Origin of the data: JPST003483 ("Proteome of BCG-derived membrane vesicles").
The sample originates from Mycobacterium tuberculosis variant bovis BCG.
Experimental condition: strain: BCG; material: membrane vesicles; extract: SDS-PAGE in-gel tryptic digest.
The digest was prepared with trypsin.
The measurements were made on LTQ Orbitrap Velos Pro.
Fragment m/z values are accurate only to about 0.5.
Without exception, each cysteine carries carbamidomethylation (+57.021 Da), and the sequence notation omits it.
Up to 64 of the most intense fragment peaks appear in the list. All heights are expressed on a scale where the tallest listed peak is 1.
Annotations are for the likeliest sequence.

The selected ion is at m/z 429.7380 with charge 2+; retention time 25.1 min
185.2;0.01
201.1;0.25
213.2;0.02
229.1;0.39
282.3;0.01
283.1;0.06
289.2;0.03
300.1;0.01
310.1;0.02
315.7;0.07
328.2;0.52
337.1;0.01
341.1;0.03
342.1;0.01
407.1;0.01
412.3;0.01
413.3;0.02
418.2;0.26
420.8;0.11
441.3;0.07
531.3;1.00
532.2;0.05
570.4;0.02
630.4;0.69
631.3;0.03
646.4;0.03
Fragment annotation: 289.2 y2, 418.2 y3, 531.3 y4, 630.4 y5, 315.7 y5^2, 229.1 b2, 328.2 b3, 441.3 b4, 570.4 b5, 201.1 a2, 420.8 precursor-H2O^2, 532.2 y4+i, 631.3 y5+i
Possible sequences: {"DLVIENR": "99%"}
PTMs: none; Chemical formula: C36H63N11O13; Calculated monoisotopic mass: 857.4607 Da; Share of listed intensity explained: 93%; Backbone bonds with an ion: 4 of 6; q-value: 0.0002; Protein match: Putative succinate-semialdehyde dehydrogenase [NADP(+)] 2 (gabD2, P9WNX7); Position in protein: 80-86; Order not fixed by the main ion series: D1-L2, N6-R7